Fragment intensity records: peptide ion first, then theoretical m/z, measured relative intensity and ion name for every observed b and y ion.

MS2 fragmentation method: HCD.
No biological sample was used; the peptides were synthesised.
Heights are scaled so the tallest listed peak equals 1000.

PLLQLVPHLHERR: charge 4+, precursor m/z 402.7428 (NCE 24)
166.1137 [4][y2++]  175.1190 [25][y1]  211.1441 [35][b2]  315.5106 [122][y7+++]  324.2282 [30][b3]
331.2201 [25][y2]  355.7065 [21][y5++]  424.2359 [63][y6++]  452.2867 [179][b4]  466.6090 [14][y11+++]
472.7623 [1000][y7++]  504.3037 [6][y12+++]  522.2965 [43][y8++]  565.3708 [168][b5]  578.8385 [111][y9++]
642.8678 [58][y10++]  664.4392 [9][b6]  699.4099 [13][y11++]

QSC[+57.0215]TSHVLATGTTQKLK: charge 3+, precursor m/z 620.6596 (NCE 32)
147.1128 [360][y1]  216.0979 [120][b2]  260.1969 [173][y2]  309.2027 [55][y5++]  351.1372 [237][b6++]
359.7265 [53][y6++]  388.2372 [159][y7++]  388.2918 [130][y3]  400.6714 [194][b7++]  438.7611 [242][y8++]
457.2134 [57][b8++]  474.2797 [228][y9++]  516.3504 [110][y4]  530.8217 [59][y10++]  580.3559 [56][y11++]
617.3981 [327][y5]  648.8853 [96][y12++]  692.4014 [171][y13++]  701.2672 [167][b6]  718.4457 [300][y6]
742.9252 [191][y14++]  775.4672 [819][y7]  800.3356 [96][b7]  822.9406 [393][y15++]  866.4565 [404][y16++]
876.5149 [831][y8]  947.5520 [1000][y9]  1060.6361 [594][y10]  1159.7045 [110][y11]

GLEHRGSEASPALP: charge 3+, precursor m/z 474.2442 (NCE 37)
116.0706 [1000][y1]  171.1128 [199][b2]  229.1547 [38][y2]  369.1881 [20][b7++]  433.7094 [91][b8++]
437.2143 [13][b4]  469.2279 [161][b9++]  512.7440 [284][b10++]  561.2703 [119][b11++]  593.3154 [24][b5]
596.7889 [30][b12++]  650.3369 [7][b6]  737.3689 [12][b7]  866.4115 [56][b8]  937.4486 [41][b9]
1024.4806 [135][b10]  1121.5334 [7][b11]  1192.5706 [51][b12]